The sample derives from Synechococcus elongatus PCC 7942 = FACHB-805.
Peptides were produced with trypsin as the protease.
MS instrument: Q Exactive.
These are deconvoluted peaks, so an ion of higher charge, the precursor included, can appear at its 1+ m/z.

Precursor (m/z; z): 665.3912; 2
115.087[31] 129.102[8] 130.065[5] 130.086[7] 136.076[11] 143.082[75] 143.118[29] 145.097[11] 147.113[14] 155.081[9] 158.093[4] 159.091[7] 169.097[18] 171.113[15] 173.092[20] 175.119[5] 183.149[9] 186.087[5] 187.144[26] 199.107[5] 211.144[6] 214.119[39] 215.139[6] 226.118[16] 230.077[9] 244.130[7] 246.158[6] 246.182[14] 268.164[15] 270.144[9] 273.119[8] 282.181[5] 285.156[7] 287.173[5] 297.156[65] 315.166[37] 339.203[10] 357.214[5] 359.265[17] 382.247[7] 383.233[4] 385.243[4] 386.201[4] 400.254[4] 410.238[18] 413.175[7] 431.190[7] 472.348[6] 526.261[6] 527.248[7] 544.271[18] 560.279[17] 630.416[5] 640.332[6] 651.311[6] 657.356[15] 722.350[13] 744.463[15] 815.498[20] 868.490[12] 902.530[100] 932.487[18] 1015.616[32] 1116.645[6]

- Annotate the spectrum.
  115.09 -> a2; 129.10 -> y1-18; 130.09 -> y1-17; 143.08 -> b2; 145.10 -> int(AT-28); 147.11 -> y1; 155.08 -> int(AT-18); 158.09 -> int(AN-28); 173.09 -> int(AT); 186.09 -> int(AN); 187.14 -> int(TI-28); 214.12 -> b3; 215.14 -> int(TI); 226.12 -> int(AAT-18); 244.13 -> int(AAT); 246.18 -> y2; 273.12 -> int(SAN); 287.17 -> a4; 297.16 -> b4-18; 315.17 -> b4; 357.21 -> int(AATI); 359.27 -> y3; 385.24 -> int(SALI); 386.20 -> int(ISAN); 410.24 -> b5-18; 472.35 -> y4; 630.42 -> y6; 744.46 -> y7; 815.50 -> y8; 902.53 -> y9; 1015.62 -> y10

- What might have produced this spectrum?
  AAATISANSALIVK [99%]

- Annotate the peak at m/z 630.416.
  That's y6 at m/z 630.416, in other words the last 6 residues (SALIVK), charge 1+.

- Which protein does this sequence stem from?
  Allophycocyanin beta chain (apcB, P06113, Synechococcus sp.), residues 40 to 53.